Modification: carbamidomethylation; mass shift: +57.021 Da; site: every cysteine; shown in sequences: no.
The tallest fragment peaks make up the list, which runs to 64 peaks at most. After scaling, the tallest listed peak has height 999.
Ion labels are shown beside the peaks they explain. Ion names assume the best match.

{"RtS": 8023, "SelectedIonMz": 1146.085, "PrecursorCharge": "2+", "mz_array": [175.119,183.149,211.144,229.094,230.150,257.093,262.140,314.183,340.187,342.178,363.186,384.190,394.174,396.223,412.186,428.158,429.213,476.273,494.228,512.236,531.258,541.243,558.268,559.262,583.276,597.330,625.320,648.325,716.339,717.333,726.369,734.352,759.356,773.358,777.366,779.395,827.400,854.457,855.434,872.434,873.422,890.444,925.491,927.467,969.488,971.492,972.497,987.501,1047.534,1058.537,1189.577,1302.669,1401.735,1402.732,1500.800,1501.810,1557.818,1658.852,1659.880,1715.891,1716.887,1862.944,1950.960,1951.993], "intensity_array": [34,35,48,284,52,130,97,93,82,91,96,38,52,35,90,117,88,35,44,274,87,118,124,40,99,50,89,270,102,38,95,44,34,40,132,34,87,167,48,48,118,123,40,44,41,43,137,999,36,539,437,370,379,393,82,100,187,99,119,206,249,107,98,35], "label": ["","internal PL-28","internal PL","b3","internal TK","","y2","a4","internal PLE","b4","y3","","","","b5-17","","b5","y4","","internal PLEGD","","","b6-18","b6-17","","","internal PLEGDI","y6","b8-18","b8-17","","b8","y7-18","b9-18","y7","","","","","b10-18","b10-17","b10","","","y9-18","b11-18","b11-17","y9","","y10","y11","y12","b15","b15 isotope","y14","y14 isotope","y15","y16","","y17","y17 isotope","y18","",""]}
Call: GGNLSFGTGVVIMAPLEGDITKD, 99%
Monoisotopic mass: 2290.1515 Da
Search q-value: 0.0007
Protein match: Uncharacterized protein (B9G79_09075, A0A1Z3NDC5)
Organism: Bdellovibrio bacteriovorus
Measured neutral mass: 2290.155 Da
Stretches of unproven order: G1-N3, G18-D19, K22-D23

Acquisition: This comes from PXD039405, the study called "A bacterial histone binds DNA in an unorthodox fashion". Sample details: organism: Bdellovibrio bacteriovorus; material: cells; extract: whole cell extract; method: Q Exactive, HCD, 120 min gradient. Enzyme: trypsin. The method of fragmentation was HCD.